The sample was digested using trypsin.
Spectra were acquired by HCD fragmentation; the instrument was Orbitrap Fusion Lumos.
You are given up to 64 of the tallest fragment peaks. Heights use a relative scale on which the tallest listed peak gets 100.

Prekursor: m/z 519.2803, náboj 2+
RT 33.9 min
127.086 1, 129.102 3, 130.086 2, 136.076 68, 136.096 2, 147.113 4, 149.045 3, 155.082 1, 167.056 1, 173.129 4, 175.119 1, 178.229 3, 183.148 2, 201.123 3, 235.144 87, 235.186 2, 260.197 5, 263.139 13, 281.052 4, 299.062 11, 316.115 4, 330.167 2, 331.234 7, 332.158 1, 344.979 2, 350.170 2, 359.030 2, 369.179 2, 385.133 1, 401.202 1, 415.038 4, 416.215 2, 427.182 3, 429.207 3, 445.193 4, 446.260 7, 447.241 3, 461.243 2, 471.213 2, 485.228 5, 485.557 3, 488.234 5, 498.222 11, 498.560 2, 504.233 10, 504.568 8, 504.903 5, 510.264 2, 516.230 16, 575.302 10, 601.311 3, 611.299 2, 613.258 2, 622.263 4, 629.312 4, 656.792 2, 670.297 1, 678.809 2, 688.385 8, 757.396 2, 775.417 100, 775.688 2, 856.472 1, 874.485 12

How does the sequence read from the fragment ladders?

From precursor m/z 519.2803 and charge 2+, the neutral mass comes to 1036.546 Da.

y fragments, read from the C-terminus, starting with one water and one proton (19.018):
y1 147.113: +128.095 = K
y2 260.197: +113.084 = L/I
y3 331.234: +71.037 = A
y4 446.260: +115.026 = D
y5 575.302: +129.042 = E
y6 688.385: +113.083 = L/I
y7 775.417: +87.032 = S
y8 874.485: +99.068 = V
From the final y ion to the full peptide (MH+): 163.07 = Y

b ladder as read from the N-terminus, with a proton (1.007) as the base:
b2 263.139: +262.132 = a gap (could be V + Y, in either order)
b3 350.170: +87.031 = S

Assigned peptide YVSLEDAIK, theoretical mass 1036.544 Da. Caveat: nothing in these steps tells L from I.

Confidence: 99%
Marked peaks: 775.42: y7, 235.14: a2, 136.08: imm Y, 263.14: b2, 874.49: y8, 575.30: y5, 688.39: y6, 446.26: y4, 331.23: y3, 260.20: y2, 445.19: internal SLED, 147.11: y1, 173.13: internal SL-CO, 316.12: internal EDA, 201.12: internal SL, 129.10: y1-H2O, 350.17: b3, 130.09: y1-NH3, 330.17: internal SLE, 332.16: b3-H2O, 856.47: y8-H2O